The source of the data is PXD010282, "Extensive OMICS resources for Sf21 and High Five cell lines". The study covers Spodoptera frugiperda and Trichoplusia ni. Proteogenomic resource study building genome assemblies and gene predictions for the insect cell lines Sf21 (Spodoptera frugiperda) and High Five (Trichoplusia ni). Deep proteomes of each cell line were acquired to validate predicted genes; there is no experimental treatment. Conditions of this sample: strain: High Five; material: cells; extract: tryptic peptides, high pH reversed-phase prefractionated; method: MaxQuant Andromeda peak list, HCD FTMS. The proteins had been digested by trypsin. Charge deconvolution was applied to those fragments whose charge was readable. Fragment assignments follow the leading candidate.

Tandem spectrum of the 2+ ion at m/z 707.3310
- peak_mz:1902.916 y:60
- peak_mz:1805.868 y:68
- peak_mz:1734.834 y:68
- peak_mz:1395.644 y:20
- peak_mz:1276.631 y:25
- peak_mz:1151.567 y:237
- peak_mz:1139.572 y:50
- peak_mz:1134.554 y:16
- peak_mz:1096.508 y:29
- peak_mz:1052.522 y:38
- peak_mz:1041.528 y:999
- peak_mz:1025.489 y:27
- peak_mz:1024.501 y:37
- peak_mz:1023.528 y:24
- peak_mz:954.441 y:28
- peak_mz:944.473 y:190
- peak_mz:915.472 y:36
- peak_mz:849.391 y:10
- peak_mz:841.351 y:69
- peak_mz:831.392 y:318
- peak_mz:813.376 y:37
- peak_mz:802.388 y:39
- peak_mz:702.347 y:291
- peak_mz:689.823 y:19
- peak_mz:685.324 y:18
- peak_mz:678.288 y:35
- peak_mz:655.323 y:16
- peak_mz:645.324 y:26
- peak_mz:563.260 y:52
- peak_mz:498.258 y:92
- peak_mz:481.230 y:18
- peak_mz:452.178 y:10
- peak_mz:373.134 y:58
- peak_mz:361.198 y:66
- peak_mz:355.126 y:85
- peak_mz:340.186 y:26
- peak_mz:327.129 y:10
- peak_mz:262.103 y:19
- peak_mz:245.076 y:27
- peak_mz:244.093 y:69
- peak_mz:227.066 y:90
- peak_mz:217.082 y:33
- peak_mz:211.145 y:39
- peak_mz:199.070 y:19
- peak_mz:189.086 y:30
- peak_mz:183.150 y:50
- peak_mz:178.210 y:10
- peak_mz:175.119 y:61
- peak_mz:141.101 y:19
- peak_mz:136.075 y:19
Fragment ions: 175.12: y1, 183.15: int(PL-CO), 211.15: int(PL), 217.08: a2, 227.07: b2-H2O, 244.09: int(DQ), 245.08: b2, 340.19: int(PLE), 355.13: b3-H2O, 361.20: y2, 373.13: b3, 452.18: b4-H2O, 481.23: y3-NH3, 498.26: y3, 645.32: y4, 685.32: y5-NH3, 702.35: y5, 813.38: y6-H2O, 831.39: y6, 944.47: y7, 1024.50: y8-NH3, 1041.53: y8, 1151.57: y9-H2O
Rank 1: EDQPLEGFHWR
Certainty: 0.99
Other possibilities: none
PTMs: none; Chemical formula: C64H88N18O19; Theoretical neutral mass: 1412.6473 Da; Precursor mass error: +0.1 ppm; Intensity explained: 77%; Backbone bonds with an ion: 9 of 10; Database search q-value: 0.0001; From protein: Atlastin-like isoform X1 (LOC113501762, A0A7E5WDP5); Residues: 87-97; Protein's organism: Trichoplusia ni; Measured neutral mass: 1412.647 Da